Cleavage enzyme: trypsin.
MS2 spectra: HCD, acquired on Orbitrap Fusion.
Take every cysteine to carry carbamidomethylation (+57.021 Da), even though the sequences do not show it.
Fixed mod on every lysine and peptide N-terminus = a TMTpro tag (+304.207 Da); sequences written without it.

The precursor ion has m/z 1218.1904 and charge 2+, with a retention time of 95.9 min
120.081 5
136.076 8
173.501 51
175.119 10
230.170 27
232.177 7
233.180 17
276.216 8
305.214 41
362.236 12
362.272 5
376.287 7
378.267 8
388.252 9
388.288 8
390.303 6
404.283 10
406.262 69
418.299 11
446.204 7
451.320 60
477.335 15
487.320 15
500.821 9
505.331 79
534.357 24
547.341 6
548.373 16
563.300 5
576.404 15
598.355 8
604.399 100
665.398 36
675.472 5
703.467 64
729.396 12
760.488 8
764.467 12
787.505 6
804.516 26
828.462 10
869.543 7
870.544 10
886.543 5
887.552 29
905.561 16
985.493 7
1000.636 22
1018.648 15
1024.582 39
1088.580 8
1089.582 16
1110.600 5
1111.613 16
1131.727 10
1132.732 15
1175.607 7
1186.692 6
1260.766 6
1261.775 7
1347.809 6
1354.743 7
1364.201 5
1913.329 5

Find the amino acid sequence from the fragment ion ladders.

The uncharged mass of the precursor at m/z 1218.1904 (2+) is 2434.366 Da.

In the y series, reading runs from the C-terminus and begins at water plus a proton (19.018):
y1 451.320: +432.302 = K(+304.21)
y2 598.355: +147.035 = M(+15.99)
y3 729.396: +131.041 = M
y4 828.462: +99.066 = V
y6 1088.580: +260.118 = possibly L/I + M(+15.99), or P + Y
y7 1175.607: +87.027 = S
The last y ion falls 1259.77 short of MH+, which corresponds to a gap (residues unknown)

Beginning at a proton (1.007), read the b ions from the N-terminus:
b1 406.262: +405.255 = T with the terminal +304.21
b2 505.331: +99.069 = V
b3 604.399: +99.068 = V
b4 703.467: +99.068 = V
b5 804.516: +101.049 = T
b6 905.561: +101.045 = T
b7 1018.648: +113.087 = L/I
b8 1131.727: +113.079 = L/I
b9 1260.766: +129.039 = E
b10 1347.809: +87.043 = S

So far the sequence reads TVVVTTLLES[260.118]VMM[Oxidation]K, with masses in place of the unread parts. Any L could be I.

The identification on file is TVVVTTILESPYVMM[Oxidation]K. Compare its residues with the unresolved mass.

PY accounts for the 260.118 gap (calc. 260.116).
The peptide's calculated mass is 2434.371 Da.

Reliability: 0.95
Assigned peaks:
604.399: b3
505.331: b2
406.262: b1
703.467: b4
451.320: y1
305.214: intact tag
1024.582: y6-CH4SO
665.398: y3-CH4SO
887.552: b6-H2O
804.516: b5
534.357: y2-CH4SO
1000.636: b7-H2O
1111.613: y7-CH4SO
905.561: b6
477.335: a2
576.404: a3
487.320: b2-H2O
1018.648: b7
729.396: y3
764.467: y4-CH4SO
828.462: y4
1131.727: b8
1088.580: y6
136.076: immonium Y
598.355: y2
378.267: a1
1261.775: b9 iso1
1175.607: y7
1347.809: b10
1260.766: b9
675.472: a4